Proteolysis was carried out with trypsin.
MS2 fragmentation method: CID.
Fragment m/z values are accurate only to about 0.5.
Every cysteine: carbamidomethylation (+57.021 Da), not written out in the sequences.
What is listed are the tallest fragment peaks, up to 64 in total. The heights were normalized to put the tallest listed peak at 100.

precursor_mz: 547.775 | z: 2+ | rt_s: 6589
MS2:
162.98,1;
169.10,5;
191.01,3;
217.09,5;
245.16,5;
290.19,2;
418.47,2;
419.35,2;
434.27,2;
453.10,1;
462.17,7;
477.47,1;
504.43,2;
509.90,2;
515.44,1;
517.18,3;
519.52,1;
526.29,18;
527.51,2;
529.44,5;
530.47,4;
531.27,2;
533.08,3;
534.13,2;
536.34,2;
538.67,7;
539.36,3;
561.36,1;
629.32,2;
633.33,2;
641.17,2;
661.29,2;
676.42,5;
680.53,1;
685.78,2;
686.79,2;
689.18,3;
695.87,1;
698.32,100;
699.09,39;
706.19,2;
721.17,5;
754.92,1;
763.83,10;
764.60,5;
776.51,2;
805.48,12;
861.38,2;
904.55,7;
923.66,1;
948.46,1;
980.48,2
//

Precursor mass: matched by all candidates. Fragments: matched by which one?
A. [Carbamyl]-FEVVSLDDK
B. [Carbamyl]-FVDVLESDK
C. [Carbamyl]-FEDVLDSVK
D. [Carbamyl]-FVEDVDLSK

D, [Carbamyl]-FVEDVDLSK. Matched b and y ions stand at 7 for A, 7 for B, 6 for C and 13 for D.

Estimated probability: 0.90
Ion assignments: 191.01 b1, 217.09 y2-NH3, 290.19 b2, 462.17 y4, 633.33 b5, 676.42 y6, 805.48 y7, 904.55 y8, 948.46 b8